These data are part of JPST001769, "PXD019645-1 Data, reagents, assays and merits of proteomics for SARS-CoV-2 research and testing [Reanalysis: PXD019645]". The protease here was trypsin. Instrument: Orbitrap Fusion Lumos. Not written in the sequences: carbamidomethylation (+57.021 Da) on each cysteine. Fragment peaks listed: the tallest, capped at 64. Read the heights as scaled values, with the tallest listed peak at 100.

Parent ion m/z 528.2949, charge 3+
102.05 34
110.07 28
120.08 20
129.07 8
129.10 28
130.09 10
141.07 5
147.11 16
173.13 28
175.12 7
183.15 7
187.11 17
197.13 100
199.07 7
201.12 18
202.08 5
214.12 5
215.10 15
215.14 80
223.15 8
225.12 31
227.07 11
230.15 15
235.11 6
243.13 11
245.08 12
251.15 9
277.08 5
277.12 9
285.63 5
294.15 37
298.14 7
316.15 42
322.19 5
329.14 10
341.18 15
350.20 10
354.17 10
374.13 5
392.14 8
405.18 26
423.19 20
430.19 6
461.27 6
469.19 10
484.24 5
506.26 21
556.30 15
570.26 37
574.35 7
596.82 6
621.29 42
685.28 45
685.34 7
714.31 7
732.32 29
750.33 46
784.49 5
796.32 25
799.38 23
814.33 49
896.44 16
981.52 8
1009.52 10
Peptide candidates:
  HLAPHENPIISLNK, probability 0.90
Modifications: none | Elemental formula: C71H115N21O20 | Precursor mass error: +0.1 ppm | Bond coverage: 9 of 13 | Stretches of unproven order: H1-L2, P4-H5, S11-N13
Fragment ions: 147.11 y1 | 461.27 y4 | 574.35 y5 | 784.49 y7 | 251.15 b2 | 322.19 b3 | 556.30 b5 | 685.34 b6 | 799.38 b7 | 896.44 b8 | 1009.52 b9 | 129.10 y1-H2O | 130.09 y1-NH3 | 223.15 a2 | 981.52 a9 | 102.05 imm. E | 110.07 imm. H
Looks chimeric with: ELEDFEM(+15.99)K [z=2] - 243.13 b2 | 294.15 y2 | 423.19 y3 | 570.26 y4 | 685.28 y5 | 814.33 y6